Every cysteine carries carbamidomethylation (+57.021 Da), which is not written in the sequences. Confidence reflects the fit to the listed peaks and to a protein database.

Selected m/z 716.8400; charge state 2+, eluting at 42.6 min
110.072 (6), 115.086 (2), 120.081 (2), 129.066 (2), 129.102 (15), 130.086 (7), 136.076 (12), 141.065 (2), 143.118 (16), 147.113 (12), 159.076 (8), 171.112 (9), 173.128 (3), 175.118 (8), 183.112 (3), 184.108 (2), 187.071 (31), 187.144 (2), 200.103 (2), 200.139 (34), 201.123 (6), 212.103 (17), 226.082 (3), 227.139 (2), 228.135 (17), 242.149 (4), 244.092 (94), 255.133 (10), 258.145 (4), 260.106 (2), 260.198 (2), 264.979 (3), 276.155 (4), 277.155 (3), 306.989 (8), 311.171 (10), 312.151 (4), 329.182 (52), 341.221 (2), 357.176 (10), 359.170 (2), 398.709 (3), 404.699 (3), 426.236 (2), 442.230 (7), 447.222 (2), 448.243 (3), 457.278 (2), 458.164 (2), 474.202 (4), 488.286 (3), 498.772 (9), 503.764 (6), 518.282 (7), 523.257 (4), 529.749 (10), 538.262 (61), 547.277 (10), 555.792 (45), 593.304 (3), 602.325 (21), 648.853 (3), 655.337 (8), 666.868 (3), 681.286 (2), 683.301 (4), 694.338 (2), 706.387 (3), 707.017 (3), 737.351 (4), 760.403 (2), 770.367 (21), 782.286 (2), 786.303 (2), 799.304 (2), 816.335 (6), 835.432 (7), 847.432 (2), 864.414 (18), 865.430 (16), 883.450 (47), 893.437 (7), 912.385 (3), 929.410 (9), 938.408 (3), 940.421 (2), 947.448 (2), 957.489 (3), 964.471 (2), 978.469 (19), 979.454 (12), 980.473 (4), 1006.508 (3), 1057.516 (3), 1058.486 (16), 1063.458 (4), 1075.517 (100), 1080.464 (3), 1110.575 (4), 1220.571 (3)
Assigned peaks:
imm(F): 120.081
y1-H2O: 129.102
y1-NH3: 130.086
internal GL-CO: 143.118
y1: 147.113
a2: 159.076
internal GL: 171.112
internal PN-CO: 184.108
b2: 187.071
internal NI-CO: 200.139
internal PN: 212.103
b3-H2O: 226.082
internal NI: 228.135
b3: 244.092
y2: 260.198
a4: 329.182
b4: 357.176
internal PNF: 359.170
internal DNNN: 458.164
internal PNFD: 474.202
y4: 488.286
y9-NH3^2+: 529.749
y9^2+: 538.262
y5: 602.325
y7: 864.414
y8: 978.469
y9-H2O: 1057.516
y9-NH3: 1058.486
y9: 1075.517
First choice: GEGLPNFDNNNIK via the M+1 peak [probable]
Calculated monoisotopic mass: 1430.6790 Da | Intensity explained: 59% | Cleavages seen: 9 of 12 | From protein: DnaJ homolog subfamily B member 11 (DNAJB11, Q9UBS4) | Location: 303-315 | Species: Homo sapiens

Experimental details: Material from Homo sapiens was analysed. Protein cleavage by trypsin. Fragmentation: HCD.